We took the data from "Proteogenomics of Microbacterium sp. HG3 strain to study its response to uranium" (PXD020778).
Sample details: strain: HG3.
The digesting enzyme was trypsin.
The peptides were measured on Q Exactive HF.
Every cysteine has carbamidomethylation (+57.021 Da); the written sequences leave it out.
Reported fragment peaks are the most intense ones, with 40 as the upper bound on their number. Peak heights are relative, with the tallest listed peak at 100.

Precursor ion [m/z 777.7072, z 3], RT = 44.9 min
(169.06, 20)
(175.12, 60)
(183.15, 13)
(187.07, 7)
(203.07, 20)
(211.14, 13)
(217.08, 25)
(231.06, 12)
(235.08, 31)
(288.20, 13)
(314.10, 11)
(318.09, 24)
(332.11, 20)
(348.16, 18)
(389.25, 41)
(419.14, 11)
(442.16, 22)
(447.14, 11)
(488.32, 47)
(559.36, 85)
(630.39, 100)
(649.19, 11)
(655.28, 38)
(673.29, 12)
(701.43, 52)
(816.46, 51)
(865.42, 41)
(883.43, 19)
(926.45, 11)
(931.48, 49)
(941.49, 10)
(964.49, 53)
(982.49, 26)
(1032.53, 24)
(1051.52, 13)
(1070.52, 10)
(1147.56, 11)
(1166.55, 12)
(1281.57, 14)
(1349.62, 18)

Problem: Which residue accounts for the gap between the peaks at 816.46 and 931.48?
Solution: The observed gap, 115.02, agrees with the residue mass of aspartate (D), 115.03.

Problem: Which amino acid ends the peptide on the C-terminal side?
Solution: Arginine (R).

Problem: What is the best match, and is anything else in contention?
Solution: EGGDTGRPIVSDDTDDAAAVTIR, 0.99

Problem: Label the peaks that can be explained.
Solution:
  169.06 b2-H2O
  175.12 y1
  183.15 internal PI-CO
  187.07 b2
  203.07 internal SD
  211.14 internal PI
  217.08 internal DT
  231.06 internal DD
  288.20 y2
  314.10 internal DDT-H2O
  318.09 internal SDD
  332.11 internal DDT
  389.25 y3
  419.14 internal SDDT
  442.16 b5-H2O
  447.14 internal DDTD
  488.32 y4
  559.36 y5
  630.39 y6
  655.28 b7-H2O
  673.29 b7
  701.43 y7
  816.46 y8
  865.42 b9-H2O
  883.43 b9
  931.48 y9
  964.49 b10-H2O
  982.49 b10
  1032.53 y10
  1051.52 b11-H2O
  1147.56 y11
  1166.55 b12-H2O
  1281.57 b13-H2O
  1349.62 y13

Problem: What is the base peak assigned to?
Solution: m/z 630.39 is identified as y6, representing the last 6 residues (AAVTIR), charge 1+.

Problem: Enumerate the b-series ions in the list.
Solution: b2, b7, b9 and b10.